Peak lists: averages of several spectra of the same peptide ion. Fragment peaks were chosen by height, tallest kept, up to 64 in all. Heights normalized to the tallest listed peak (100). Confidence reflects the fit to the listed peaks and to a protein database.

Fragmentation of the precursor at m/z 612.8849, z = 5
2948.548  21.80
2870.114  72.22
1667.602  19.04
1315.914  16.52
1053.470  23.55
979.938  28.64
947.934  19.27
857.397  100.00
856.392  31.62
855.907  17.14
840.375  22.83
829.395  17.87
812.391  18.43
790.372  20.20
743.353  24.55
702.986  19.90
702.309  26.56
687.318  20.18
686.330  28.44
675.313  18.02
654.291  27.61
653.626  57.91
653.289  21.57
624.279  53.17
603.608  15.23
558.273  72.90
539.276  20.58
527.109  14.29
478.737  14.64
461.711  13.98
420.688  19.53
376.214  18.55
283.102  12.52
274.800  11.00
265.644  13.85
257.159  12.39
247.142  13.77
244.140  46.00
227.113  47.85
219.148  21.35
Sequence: SRWQQGNVFSC(cam)SVM(ox)HEALHNHYTQK
Chance of being right: 70%
Lower-ranked matches: SRWQQGNVFSC(cam)SVMHEALH(ox)NHYTQK 15%; SRWQQGNVFSC(cam)SVMH(ox)EALHNHYTQK 15%
Peaks accounted for, taking the likeliest candidate: 219.15 = int. VF-CO | 227.11 = b2-NH3 | 244.14 = b2 | 247.14 = int. VF | 257.16 = y2-H2O | 376.21 = y3 | 420.69 = b7-NH3(2+) | 478.74 = b8(2+) | 539.28 = y4 | 558.27 = b4 | 624.28 = y15(3+) | 653.29 = y16(3+) | 686.33 = b5 | 702.31 = y17(3+) | 743.35 = b6 | 790.37 = y6 | 812.39 = y13(2+) | 829.40 = a7 | 840.38 = b7-NH3 | 855.91 = y14(2+) | 857.40 = b7

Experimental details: Tandem mass spectra were obtained by HCD.